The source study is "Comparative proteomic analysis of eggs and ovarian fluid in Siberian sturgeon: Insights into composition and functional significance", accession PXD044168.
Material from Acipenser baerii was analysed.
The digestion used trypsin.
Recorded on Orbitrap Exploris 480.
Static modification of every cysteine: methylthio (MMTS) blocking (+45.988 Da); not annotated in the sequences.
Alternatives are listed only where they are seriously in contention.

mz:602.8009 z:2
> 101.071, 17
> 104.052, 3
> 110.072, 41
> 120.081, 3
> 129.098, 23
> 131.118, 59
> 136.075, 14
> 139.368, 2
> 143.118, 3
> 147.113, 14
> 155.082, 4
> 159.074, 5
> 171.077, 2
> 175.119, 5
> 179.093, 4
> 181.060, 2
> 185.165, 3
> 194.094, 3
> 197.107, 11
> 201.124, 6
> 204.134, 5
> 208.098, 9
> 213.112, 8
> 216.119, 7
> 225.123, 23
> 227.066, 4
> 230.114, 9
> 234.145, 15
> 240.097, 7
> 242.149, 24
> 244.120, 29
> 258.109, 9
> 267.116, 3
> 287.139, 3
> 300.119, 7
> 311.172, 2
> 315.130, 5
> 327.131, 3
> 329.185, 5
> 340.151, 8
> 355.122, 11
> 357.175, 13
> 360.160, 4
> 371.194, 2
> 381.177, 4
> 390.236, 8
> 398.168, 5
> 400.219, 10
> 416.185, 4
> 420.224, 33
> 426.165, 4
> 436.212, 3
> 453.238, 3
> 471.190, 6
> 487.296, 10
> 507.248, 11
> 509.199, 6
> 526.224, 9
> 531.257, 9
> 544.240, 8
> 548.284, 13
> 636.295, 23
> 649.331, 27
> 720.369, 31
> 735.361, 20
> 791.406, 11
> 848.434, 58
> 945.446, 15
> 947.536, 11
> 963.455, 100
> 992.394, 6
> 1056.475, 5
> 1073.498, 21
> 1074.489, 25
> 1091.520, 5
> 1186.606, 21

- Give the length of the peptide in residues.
  11 residues in total.

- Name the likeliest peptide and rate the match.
  LQDGAATQWSK, almost certain

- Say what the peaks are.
  963.455 is y9 | 848.434 is y8 | 420.224 is y3 | 720.369 is y6 | 649.331 is y5 | 1074.489 is y10-NH3 | 242.149 is b2 | 225.123 is b2-NH3 | 1073.498 is y10-H2O | 101.071 is immonium Q | 234.145 is y2 | 945.446 is y9-H2O | 147.113 is y1 | 548.284 is y4 | 357.175 is b3 | 791.406 is y7 | 230.114 is internal TQ | 531.257 is y4-NH3 | 340.151 is b3-NH3 | 329.185 is a3 | 1091.520 is y10 | 315.130 is internal DGAA

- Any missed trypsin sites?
  No.

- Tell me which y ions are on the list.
  y1, y2, y3, y4, y5, y6, y7, y8, y9 and y10.

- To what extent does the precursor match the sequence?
  By calculation the m/z is 602.8015, which means an error of -1.0 ppm.

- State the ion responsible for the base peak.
  m/z: 963.455 | Ion: y9 | Description: the last 9 residues (DGAATQWSK), charge 1+